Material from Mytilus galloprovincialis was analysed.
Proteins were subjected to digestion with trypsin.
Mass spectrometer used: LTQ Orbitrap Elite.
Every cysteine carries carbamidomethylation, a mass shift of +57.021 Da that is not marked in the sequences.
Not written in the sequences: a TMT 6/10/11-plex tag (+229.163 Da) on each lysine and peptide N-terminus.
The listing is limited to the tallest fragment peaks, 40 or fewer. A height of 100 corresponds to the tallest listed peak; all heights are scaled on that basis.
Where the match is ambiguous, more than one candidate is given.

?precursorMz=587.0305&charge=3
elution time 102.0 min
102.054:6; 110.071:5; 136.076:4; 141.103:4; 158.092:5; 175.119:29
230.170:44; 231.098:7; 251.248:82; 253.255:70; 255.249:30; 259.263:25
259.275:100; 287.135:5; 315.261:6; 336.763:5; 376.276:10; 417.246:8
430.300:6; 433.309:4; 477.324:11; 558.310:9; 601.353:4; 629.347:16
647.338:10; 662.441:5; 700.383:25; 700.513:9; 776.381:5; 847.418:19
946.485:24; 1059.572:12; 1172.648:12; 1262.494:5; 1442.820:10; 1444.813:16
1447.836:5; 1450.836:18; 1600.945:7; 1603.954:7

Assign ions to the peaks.
230.170 is intact tag | 175.119 is y1 | 946.485 is y8 | 847.418 is y7 | 1059.572 is y9 | 1172.648 is y10 | 647.338 is y5 | 700.513 is b2 | 417.246 is y3 | 102.054 is immonium E | 776.381 is y6 | 158.092 is y1-NH3 | 287.135 is y2-NH3

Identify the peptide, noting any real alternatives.
1. KLIVAETELER (prob. 0.99)

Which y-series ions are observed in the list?
y1, y3, y5, y6, y7, y8, y9 and y10.

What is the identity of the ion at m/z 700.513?
m/z 700.513 = b2; the first 2 residues (KL), charge 1+.

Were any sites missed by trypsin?
1 skipped, after K1.

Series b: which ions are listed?
b2.